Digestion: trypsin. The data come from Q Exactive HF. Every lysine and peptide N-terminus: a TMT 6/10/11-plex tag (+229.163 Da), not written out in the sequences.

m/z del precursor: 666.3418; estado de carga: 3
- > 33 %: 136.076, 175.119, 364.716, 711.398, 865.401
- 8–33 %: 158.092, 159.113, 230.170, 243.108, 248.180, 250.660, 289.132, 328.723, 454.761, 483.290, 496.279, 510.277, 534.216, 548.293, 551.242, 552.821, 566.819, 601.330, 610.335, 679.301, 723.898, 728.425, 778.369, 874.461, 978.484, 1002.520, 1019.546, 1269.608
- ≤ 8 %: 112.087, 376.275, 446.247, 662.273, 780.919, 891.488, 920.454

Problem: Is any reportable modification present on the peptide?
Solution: No, nothing to report.

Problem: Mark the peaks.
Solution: 112.087 immonium R-NH3 | 136.076 immonium Y | 158.092 y1-NH3 | 175.119 y1 | 230.170 tag ion | 243.108 int(QN) | 250.660 b2^2 | 289.132 y2-NH3 | 364.716 b4^2 | 446.247 b5^2 | 483.290 b2-NH3 | 510.277 b6^2 | 534.216 y4-NH3 | 551.242 y4 | 566.819 b7^2 | 601.330 b8-H2O^2 | 610.335 b8^2 | 662.273 y5-NH3 | 679.301 y5 | 711.398 b4-NH3 | 723.898 b10^2 | 728.425 b4 | 778.369 y6 | 780.919 b11^2 | 865.401 y7 | 874.461 b5-NH3 | 891.488 b5 | 978.484 y8 | 1002.520 b6-NH3 | 1019.546 b6 | 1269.608 y10

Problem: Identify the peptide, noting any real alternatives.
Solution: NRLDYQISVQNMMR
Confidence: 99%

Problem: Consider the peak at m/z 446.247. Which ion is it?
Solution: The signal at m/z 446.247 is annotated b5^2: the first 5 residues (NRLDY), charge 2+.

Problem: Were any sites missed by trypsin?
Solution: Count: 1. Location: after R2.

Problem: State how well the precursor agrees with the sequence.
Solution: By calculation the m/z is 666.3468, which means an error of -7.5 ppm.

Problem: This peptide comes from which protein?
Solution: ATP synthase subunit b (ATP5PB, A0A9L0TAR1), residues 226 to 239; number of other genes with the same peptide: 2.